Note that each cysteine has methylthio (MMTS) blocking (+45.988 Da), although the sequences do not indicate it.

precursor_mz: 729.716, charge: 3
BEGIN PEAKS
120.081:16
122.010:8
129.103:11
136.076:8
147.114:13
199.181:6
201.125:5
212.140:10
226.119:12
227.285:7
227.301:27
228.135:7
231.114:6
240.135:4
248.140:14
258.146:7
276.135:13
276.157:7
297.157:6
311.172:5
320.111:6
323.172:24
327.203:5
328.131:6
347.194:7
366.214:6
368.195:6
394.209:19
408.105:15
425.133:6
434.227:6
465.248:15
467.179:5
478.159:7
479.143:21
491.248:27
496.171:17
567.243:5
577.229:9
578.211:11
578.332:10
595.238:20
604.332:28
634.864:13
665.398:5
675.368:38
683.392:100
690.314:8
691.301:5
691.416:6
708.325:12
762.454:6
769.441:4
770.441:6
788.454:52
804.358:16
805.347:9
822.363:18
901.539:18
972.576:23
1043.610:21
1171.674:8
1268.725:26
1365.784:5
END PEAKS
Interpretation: QFCAVINPPQAAILAIGSAEK
Chance of being right: 99%
PTMs: only the fixed ones
Molecular formula: C97H159N25O28S2
Cleavages seen: 19 of 20
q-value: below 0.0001
Ion assignments:
y1 147.114
y2 276.157
y3 347.194
y4 434.227
y5 491.248
y6 604.332
y7 675.368
y8 788.454
y9 901.539
y10 972.576
y11 1043.610
y12 1171.674
y13 1268.725
y13++ 634.864
y14 1365.784
y14++ 683.392
b2 276.135
b3 425.133
b4 496.171
b5 595.238
b6 708.325
b7 822.363
y1-H2O 129.103
y2-H2O 258.146
y8-H2O 770.441
b3-NH3 408.105
b4-H2O 478.159
b4-NH3 479.143
b5-H2O 577.229
b5-NH3 578.211
b6-H2O 690.314
b6-NH3 691.301
b7-H2O 804.358
b7-NH3 805.347
a2 248.140
a5 567.243
int. PQ 226.119
int. IN 228.135
int. PQA 297.157
int. CAV 320.111
int. PPQ 323.172
int. VIN 327.203
int. PQAA 368.195
int. PPQA 394.209
int. PPQAA 465.248
int. FCAV 467.179
int. PPQAAI 578.332
imm. F 120.081

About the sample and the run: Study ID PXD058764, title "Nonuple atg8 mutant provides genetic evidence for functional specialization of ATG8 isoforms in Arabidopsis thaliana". This sample is of Arabidopsis thaliana origin. Conditions of this sample: strain: Col-0; material: seedlings, 7-day-old; extract: streptavidin pull-down of biotinylated proteins, on-bead trypsin digest. The proteins were cleaved with trypsin. How were the spectra acquired? On Orbitrap Exploris 480, using HCD.